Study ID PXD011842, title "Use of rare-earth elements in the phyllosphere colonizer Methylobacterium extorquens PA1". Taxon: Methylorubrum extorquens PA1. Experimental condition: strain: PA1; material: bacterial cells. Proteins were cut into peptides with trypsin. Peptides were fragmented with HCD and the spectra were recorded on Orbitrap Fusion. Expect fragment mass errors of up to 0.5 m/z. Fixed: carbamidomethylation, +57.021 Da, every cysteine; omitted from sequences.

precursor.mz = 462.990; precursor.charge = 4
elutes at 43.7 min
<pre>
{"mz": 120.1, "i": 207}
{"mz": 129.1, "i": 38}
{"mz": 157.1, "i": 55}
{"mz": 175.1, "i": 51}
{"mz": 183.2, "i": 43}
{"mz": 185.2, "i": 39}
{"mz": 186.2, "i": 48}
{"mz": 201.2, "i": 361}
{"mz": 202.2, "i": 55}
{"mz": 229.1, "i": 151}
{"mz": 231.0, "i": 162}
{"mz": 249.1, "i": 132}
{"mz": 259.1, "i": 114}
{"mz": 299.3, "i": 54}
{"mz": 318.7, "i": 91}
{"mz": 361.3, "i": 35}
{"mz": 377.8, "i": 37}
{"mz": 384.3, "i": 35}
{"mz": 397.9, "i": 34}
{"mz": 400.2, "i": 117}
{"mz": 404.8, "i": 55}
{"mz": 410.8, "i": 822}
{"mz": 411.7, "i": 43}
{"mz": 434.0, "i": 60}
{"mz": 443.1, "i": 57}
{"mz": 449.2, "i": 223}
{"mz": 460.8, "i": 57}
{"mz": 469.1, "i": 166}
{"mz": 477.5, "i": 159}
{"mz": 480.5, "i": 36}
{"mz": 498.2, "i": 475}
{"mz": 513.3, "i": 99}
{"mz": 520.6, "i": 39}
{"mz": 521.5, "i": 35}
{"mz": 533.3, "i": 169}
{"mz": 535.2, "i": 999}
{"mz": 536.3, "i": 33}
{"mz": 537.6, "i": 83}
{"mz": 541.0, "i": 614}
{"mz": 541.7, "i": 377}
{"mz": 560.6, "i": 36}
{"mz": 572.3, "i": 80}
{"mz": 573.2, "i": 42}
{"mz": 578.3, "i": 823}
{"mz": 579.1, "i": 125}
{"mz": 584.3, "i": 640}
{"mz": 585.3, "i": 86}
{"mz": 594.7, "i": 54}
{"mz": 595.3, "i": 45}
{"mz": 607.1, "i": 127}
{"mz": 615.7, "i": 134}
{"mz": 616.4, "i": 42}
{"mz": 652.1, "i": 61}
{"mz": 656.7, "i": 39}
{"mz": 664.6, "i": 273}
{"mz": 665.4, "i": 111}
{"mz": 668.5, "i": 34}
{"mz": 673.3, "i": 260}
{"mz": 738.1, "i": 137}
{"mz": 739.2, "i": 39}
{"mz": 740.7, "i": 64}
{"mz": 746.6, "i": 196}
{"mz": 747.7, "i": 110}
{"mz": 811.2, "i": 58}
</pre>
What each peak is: 410.8 [y10+++], 584.3 [y14+++], 541.0 [y13+++ or y4], 498.2 [y12+++], 541.7 [y9++], 201.2 [a2], 673.3 [y11++], 449.2 [y11+++ or b7++], 120.1 [imm F], 746.6 [y12++], 477.5 [y8++], 229.1 [b2], 615.7 [y10++], 318.7 [y8+++], 157.1 [y1-H2O], 175.1 [y1]
Call: VEEFDFEAANRRPLR (prob. 99%)
Theoretical neutral mass: 1847.9278 Da; Bond coverage: 8 of 14; Taxon: Methylorubrum extorquens; Neutral mass: 1847.931 Da; Order taken from the database: A8-L14